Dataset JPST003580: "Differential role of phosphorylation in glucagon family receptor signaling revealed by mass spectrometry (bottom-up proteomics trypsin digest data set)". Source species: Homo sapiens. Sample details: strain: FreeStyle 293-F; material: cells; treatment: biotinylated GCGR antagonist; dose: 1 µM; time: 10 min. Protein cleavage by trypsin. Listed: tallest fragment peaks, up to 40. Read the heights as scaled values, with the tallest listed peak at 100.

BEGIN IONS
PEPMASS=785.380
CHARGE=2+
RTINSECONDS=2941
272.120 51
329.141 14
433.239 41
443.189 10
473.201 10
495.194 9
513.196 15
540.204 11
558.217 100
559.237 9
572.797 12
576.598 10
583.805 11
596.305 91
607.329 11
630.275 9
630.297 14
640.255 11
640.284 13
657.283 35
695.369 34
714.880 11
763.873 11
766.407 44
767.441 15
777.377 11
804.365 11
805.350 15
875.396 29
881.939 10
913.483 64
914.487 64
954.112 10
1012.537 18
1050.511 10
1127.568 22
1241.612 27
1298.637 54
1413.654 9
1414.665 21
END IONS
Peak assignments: 433.239 -> y4, 596.305 -> y5 +Y, 695.369 -> y6 +V, 766.407 -> y7 +A, 913.483 -> y8 +F, 1012.537 -> y9 +V, 1127.568 -> y10 +D, 1241.612 -> y11 +N, 1298.637 -> y12 +G, 1413.654 -> y13 +D, 272.120 -> b2 +[Carbamidomethyl]-VD, 329.141 -> b3 +G, 443.189 -> b4 +N, 558.217 -> b5 +D, 657.283 -> b6 +V, 804.365 -> b7 +F, 875.396 -> b8 +A, 540.204 -> b5-H2O, 640.255 -> b6-NH3, 914.487 -> y8 M+1
Likeliest peptide: [Carbamidomethyl]-VDGNDVFAVYNATK (prob. 90%)
Theoretical neutral mass: 1568.7471 Da
Share of listed intensity explained: 76%
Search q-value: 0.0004
Organism: Homo sapiens